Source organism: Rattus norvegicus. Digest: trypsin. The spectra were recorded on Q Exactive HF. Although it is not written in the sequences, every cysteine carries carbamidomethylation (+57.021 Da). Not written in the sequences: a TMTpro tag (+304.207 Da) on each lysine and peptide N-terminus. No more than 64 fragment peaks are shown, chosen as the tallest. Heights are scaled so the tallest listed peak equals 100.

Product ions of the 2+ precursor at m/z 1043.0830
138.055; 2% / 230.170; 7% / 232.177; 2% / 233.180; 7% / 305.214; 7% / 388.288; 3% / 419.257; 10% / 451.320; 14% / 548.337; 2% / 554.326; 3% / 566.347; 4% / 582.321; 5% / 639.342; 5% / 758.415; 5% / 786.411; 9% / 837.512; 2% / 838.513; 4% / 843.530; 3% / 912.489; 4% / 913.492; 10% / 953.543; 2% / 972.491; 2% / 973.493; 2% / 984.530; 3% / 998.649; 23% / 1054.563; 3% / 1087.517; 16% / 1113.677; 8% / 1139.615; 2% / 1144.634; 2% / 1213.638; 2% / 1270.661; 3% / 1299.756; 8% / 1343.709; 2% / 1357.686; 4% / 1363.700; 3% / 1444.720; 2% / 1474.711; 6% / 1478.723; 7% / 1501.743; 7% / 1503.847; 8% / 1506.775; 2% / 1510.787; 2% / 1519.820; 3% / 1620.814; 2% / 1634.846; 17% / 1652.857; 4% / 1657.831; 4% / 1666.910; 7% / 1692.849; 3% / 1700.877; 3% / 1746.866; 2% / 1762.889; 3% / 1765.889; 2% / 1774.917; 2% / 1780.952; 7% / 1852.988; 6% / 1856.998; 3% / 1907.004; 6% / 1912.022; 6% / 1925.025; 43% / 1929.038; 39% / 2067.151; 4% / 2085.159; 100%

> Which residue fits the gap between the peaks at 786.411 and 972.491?
The spacing comes out at 186.080. That corresponds to tryptophan (W), residue mass 186.079.

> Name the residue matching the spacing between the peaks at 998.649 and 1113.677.
Observed 115.028, residue mass 115.027, matched to aspartate (D).

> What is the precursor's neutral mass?
2084.151 Da, the result of (m/z minus 1.00728) times 2.

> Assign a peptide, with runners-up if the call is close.
NYGFWDKDK (prob. 99%)

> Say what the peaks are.
451.320: y1, 566.347: y2, 998.649: y3, 1113.677: y4, 1299.756: y5, 1503.847: y7, 1666.910: y8, 419.257: b1, 582.321: b2, 639.342: b3, 786.411: b4, 972.491: b5, 1087.517: b6, 1519.820: b7, 1634.846: b8, 548.337: y2-H2O, 554.326: a2, 758.415: a4, 2085.159: precursor, 305.214: cleaved tag, 973.493: b5 13C

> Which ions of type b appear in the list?
b1, b2, b3, b4, b5, b6, b7 and b8.

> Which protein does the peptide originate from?
Hyaluronan and proteoglycan link protein 1 (Hapln1, P03994), residues 237 to 245.

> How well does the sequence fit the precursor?
The error is +0.1 ppm, given a calculated m/z of 1043.0829.